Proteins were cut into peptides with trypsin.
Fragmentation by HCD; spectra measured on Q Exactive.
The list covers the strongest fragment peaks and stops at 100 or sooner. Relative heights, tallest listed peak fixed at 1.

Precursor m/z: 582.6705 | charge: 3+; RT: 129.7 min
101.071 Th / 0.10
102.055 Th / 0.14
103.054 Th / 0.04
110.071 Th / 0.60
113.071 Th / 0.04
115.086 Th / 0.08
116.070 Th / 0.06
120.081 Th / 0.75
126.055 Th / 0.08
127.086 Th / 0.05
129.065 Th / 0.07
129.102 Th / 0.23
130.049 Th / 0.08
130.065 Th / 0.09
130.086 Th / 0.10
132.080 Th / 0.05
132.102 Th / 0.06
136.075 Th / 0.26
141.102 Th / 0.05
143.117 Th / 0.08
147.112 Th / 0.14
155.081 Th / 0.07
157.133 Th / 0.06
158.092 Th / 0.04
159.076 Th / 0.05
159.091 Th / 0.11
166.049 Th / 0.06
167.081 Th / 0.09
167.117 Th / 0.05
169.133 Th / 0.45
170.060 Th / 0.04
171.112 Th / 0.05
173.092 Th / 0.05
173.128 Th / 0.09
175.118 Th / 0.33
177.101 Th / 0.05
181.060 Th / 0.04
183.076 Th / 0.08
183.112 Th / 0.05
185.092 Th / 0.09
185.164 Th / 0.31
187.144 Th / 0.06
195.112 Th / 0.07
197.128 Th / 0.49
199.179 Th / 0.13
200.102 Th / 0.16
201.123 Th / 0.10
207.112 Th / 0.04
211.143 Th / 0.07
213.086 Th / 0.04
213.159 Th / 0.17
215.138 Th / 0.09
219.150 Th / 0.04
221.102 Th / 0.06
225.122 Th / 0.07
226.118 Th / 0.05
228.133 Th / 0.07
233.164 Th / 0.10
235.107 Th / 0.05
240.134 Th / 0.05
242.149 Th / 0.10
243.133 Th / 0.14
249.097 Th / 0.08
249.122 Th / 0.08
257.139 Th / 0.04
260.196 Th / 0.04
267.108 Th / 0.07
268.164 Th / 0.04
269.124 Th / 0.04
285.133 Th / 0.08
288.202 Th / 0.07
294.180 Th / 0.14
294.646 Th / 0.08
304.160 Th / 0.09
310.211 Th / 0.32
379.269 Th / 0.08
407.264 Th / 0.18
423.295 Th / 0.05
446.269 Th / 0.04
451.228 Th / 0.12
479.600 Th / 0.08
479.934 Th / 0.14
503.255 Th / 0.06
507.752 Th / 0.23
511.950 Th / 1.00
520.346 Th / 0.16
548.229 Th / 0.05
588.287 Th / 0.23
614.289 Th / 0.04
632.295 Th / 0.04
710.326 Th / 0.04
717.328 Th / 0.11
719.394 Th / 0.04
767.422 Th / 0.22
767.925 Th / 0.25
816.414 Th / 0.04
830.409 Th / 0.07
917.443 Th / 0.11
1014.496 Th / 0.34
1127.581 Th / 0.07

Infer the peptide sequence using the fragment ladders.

The 3+ precursor at m/z 582.6705 corresponds to a neutral mass of 1744.990 Da.

Here is the y series, read from the C-terminus and starting from water plus a proton (19.018):
y1 175.118: +156.100 = R
y2 304.160: +129.042 = E
y3 451.228: +147.068 = F
y4 588.287: +137.059 = H
y5 717.328: +129.041 = E
y6 830.409: +113.081 = L/I
y7 917.443: +87.034 = S
y8 1014.496: +97.053 = P
y9 1127.581: +113.085 = L/I
Last y ion to whole peptide (MH+): 618.42 = residues left unassigned

b ions, from the N-terminus, starting at a proton (1.007):
b2 213.159: +212.152 = maybe L/I + V; order not shown
b3 310.211: +97.052 = P
b4 407.264: +97.053 = P

Across the two ladders, b 407.264 to the complement of y 1127.581: 212.16 = maybe L/I + V; order not shown

The steps fix [gap 212.152]PP[gap 212.16]LPSLEHFER, where a mass stands for residues that they leave open. Each L may be isoleucine.

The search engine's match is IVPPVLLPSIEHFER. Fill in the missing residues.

212.152 Da is IV, whose residues add up to 212.152.
212.16 Da is VL, whose residues add up to 212.152.
The peptide's calculated mass is 1744.988 Da.

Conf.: very high, 99%
Peak identities: {"511.950": "y13+++", "120.081": "Imm-F", "110.071": "Imm-H", "1014.496": "y8+", "175.118": "y1+", "310.211": "b3+", "185.164": "a2+", "767.925": "y13++ iso1", "588.287": "y4+", "507.752": "y8++", "767.422": "y13++", "407.264": "b4+", "213.159": "b2+", "520.346": "int PPVLL", "294.180": "int VPP", "102.055": "Imm-E", "451.228": "y3+", "717.328": "y5+", "917.443": "y7+", "304.160": "y2+", "294.646": "y4++", "379.269": "a4+", "479.600": "y12+++", "830.409": "y6+", "1127.581": "y9+", "226.118": "y3++", "423.295": "int PVLL", "158.092": "y1-NH3+"}